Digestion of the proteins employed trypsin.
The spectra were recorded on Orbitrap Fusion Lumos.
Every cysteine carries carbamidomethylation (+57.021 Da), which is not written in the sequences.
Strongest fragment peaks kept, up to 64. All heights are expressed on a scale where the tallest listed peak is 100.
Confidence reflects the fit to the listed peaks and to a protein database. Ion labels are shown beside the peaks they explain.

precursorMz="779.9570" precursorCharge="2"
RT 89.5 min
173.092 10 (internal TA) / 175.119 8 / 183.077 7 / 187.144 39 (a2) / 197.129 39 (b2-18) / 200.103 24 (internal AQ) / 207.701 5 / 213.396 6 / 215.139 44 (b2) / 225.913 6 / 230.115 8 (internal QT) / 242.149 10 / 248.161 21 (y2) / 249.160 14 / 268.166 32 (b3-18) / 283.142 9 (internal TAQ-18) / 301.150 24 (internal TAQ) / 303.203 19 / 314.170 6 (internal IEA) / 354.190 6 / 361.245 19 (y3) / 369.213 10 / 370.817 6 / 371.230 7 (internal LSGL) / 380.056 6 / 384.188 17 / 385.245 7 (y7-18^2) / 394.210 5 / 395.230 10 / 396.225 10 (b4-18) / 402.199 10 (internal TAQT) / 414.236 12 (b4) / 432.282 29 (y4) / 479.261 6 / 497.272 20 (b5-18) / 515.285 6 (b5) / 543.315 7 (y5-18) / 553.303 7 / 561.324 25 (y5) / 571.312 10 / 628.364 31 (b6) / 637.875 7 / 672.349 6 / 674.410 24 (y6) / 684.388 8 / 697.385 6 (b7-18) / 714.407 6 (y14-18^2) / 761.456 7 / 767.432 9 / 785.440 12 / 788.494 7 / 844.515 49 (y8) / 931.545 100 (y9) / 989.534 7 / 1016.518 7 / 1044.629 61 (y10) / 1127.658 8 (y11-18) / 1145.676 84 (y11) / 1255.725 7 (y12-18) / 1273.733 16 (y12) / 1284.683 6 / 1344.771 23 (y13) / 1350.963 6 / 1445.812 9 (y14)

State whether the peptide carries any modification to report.
No, nothing to report.

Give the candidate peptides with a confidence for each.
ITAQTLSGLIEALTK
Estimated confidence: near certain, 99%

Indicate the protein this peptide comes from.
SH2-protein kinase domain containing protein (EHI_055990, C4M7B9), residues 462 to 476.

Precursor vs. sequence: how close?
The error is +1.1 ppm, given a calculated m/z of 779.9562.

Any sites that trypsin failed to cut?
Zero missed sites.

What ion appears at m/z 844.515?
The annotation at m/z 844.515 is y8, which stands for the last 8 residues (GLIEALTK), charge 1+.